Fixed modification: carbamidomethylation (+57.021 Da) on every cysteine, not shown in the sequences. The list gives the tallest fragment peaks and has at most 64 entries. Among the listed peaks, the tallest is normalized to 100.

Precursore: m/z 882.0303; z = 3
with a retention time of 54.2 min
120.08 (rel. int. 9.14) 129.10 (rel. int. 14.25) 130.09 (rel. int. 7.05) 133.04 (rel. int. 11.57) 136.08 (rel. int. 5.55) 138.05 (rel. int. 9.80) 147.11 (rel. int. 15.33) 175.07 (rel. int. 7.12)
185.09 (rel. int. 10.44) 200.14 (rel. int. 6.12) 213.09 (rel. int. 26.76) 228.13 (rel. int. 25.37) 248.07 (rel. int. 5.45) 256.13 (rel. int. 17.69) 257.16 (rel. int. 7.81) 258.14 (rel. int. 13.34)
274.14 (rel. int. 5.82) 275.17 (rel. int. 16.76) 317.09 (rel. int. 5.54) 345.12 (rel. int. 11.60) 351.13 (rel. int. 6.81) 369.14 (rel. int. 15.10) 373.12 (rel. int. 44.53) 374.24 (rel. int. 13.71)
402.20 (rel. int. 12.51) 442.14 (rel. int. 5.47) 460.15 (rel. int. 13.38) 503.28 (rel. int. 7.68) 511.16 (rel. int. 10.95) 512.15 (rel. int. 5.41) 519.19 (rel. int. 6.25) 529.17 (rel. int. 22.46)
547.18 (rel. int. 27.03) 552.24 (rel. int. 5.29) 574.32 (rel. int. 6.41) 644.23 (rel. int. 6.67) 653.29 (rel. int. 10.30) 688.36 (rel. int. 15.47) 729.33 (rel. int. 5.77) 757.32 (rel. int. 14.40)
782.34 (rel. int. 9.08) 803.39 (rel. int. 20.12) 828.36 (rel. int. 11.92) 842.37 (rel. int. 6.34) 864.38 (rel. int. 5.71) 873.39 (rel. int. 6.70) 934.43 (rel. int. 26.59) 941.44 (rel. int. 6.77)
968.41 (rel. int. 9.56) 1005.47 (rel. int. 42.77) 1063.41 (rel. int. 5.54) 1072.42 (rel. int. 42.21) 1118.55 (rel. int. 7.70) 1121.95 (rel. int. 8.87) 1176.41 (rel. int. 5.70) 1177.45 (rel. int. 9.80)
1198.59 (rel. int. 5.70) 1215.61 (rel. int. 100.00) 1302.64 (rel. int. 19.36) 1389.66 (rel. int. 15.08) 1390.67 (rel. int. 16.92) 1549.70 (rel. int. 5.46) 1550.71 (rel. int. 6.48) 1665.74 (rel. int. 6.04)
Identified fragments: 147.11 -> y1 +K; 552.24 -> y5; 653.29 -> y6 +T; 782.34 -> y7 +E; 968.41 -> y8 +W; 1072.42 -> y17++; 1121.95 -> y18++ +V; 175.07 -> b2 +SS; 274.14 -> b3 +V; 402.20 -> b4 +Q; 129.10 -> y1-H2O; 130.09 -> y1-NH3; 1063.41 -> y17-H2O++; 1177.45 -> y19-NH3++; 256.13 -> b3-H2O; 120.08 -> immonium F; 133.04 -> immonium C(cam)
Candidate: SSVQVPCEHDTCFEWETCSASK - 90%
Molecular formula: C109H162N30O41S3 | Calculated mass: 2643.0676 Da | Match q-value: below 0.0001 | Organism: Dicentrarchus labrax | Neutral mass: 2643.069 Da | Order not shown by the fragments: P6-E14, C18-S21

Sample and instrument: Sample from Dicentrarchus labrax. Serum proteins run briefly into SDS-PAGE, excised as a single band, trypsin digested; peptides separated by reverse-phase nanoLC (Vanquish Neo) and analysed label-free on an Orbitrap Exploris 480. The digest was prepared with trypsin. Spectrometer: Orbitrap Exploris 480.